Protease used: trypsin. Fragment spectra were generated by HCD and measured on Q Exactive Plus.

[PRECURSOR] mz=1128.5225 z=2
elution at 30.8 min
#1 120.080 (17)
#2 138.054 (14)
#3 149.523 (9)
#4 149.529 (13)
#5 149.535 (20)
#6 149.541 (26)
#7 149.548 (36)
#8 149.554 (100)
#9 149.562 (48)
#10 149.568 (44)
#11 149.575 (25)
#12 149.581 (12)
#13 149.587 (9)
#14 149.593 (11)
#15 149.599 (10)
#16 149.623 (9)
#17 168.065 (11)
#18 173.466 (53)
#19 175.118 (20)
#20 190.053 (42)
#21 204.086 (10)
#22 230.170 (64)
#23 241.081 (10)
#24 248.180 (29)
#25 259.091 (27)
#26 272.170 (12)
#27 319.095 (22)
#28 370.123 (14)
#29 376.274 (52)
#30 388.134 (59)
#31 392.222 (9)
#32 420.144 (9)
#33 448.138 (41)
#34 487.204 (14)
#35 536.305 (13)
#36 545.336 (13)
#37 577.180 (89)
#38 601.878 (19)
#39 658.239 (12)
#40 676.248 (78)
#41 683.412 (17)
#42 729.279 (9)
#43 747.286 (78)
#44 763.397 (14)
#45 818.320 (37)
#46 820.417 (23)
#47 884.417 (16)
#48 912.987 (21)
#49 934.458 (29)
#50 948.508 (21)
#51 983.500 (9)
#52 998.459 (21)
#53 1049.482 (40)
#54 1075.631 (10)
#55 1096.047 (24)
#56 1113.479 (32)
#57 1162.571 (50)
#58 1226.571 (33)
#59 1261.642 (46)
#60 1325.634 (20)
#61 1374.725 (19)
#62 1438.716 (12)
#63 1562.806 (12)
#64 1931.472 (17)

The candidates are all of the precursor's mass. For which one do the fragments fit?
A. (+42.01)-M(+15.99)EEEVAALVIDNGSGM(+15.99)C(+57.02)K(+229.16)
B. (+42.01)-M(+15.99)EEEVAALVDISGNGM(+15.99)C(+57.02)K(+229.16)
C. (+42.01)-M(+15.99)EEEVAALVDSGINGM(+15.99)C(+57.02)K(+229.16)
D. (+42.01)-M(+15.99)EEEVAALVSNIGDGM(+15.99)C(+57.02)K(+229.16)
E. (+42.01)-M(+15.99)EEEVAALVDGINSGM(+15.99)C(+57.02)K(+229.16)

Selected: A, (+42.01)-M(+15.99)EEEVAALVIDNGSGM(+15.99)C(+57.02)K(+229.16).

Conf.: 99%
Peak identities: [(190.05, "b(1)"), (230.17, "intact tag"), (319.10, "b(2)"), (370.12, "int(EEE-H2O)"), (376.27, "y(1)"), (388.13, "int(EEE)"), (420.14, "a(3)"), (448.14, "b(3)"), (487.20, "int(EEEV)"), (536.31, "y(2)"), (577.18, "b(4)"), (658.24, "b(5)-H2O"), (676.25, "b(5)"), (729.28, "b(6)-H2O"), (747.29, "b(6)"), (763.40, "y(5)-CH4SO"), (818.32, "b(7)"), (820.42, "y(6)-CH4SO"), (884.42, "y(6)"), (934.46, "y(7)-CH4SO"), (998.46, "y(7)"), (1049.48, "y(8)-CH4SO"), (1113.48, "y(8)"), (1162.57, "y(9)-CH4SO"), (1226.57, "y(9)"), (1261.64, "y(10)-CH4SO"), (1325.63, "y(10)"), (1374.73, "y(11)-CH4SO"), (1438.72, "y(11)")]